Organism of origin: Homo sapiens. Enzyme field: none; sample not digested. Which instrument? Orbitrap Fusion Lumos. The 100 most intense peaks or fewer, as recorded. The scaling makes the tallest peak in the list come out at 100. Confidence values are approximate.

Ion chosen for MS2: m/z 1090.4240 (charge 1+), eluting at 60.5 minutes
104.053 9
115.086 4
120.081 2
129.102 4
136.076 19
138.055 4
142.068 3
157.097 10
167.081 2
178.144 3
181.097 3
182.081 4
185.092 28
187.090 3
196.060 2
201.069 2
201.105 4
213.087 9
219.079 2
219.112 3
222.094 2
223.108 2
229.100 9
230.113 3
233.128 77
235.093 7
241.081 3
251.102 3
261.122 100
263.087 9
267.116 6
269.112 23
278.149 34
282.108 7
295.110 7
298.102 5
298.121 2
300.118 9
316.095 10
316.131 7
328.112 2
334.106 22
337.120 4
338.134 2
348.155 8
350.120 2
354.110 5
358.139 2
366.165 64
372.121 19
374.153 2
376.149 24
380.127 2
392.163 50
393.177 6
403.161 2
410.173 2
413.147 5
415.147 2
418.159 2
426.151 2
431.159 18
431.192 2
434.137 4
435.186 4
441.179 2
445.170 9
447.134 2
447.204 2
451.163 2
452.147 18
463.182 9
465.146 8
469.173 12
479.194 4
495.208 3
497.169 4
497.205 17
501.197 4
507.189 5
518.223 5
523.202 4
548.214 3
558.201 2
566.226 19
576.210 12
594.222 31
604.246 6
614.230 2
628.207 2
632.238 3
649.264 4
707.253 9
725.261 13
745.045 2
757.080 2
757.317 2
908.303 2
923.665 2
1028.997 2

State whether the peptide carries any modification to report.
No, none.

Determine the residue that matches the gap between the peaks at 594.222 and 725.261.
The distance between the peaks is 131.039, which fits the residue mass of methionine (M), 131.040.

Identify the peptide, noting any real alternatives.
MSDPYMPSY
P(correct): 0.99

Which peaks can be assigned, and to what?
* 104.05 = M immonium
* 136.08 = Y immonium
* 182.08 = y1
* 219.08 = b2
* 251.10 = y2-H2O
* 269.11 = y2
* 282.11 = int(SDP-H2O)
* 298.12 = int(MPS-H2O)
* 300.12 = int(SDP)
* 316.13 = int(MPS)
* 334.11 = b3
* 348.16 = y3-H2O
* 366.17 = y3
* 376.15 = int(DPY)
* 392.16 = int(PYM)
* 403.16 = a4
* 413.15 = b4-H2O
* 431.16 = b4
* 463.18 = int(SDPY)
* 479.19 = y4-H2O
* 497.21 = y4
* 507.19 = int(DPYM)
* 566.23 = a5
* 576.21 = b5-H2O
* 594.22 = b5
* 707.25 = b6-H2O
* 725.26 = b6
* 757.32 = y6

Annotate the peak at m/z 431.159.
The ion b4 gives the peak at m/z 431.159; it corresponds to the first 4 residues (MSDP), charge 1+.